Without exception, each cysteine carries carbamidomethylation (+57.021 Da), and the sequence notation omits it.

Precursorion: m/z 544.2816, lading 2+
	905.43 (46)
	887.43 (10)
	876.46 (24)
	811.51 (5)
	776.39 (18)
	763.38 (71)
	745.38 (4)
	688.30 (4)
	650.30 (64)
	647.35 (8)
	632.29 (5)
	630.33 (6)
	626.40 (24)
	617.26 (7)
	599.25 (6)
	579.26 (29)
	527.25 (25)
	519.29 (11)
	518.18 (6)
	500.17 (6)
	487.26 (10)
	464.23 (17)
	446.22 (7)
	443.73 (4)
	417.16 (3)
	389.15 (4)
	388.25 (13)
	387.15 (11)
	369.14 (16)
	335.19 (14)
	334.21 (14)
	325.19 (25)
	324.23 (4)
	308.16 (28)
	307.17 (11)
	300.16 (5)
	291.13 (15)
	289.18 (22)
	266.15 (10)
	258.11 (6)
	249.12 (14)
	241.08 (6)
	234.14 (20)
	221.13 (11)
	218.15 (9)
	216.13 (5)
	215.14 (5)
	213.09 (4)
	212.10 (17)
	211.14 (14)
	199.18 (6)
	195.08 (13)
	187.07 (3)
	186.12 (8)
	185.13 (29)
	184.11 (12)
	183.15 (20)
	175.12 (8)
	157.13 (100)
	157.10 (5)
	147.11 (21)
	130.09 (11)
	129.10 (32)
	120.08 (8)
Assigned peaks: 147.11 -> y1 +K; 234.14 -> y2 +S; 335.19 -> y3 +T; 464.23 -> y4 +E; 579.26 -> y5 +D; 650.30 -> y6 +A; 763.38 -> y7 +L; 876.46 -> y8 +L; 487.26 -> y9 2+ +P; 212.10 -> b2 +NP; 325.19 -> b3 +L; 129.10 -> y1-H2O; 130.09 -> y1-NH3; 216.13 -> y2-H2O; 446.22 -> y4-H2O; 632.29 -> y6-H2O; 195.08 -> b2-NH3; 307.17 -> b3-H2O; 308.16 -> b3-NH3; 184.11 -> a2; 183.15 -> int. PL-CO; 187.07 -> int. AD; 211.14 -> int. PL; 324.23 -> int. PLL; 417.16 -> int. ADET
Candidates: {"NPLLADETSK": "firm"}
Modified residues: none
Molecular formula: C46H78N12O18
Explained intensity: 48%
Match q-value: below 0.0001
Precursor neutral mass: 1086.549 Da
Order not shown by the fragments: none
Probable co-eluting peptide: AIEEQMVAAK (2+), giving 185.13 -> b2; 218.15 -> y2; 289.18 -> y3; 388.25 -> y4; 519.29 -> y5; 647.35 -> y6; 776.39 -> y7; 905.43 -> y8

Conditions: Protease for the digest: trypsin. The peptide ions were fragmented by HCD; the mass spectrometer was Orbitrap Exploris 480.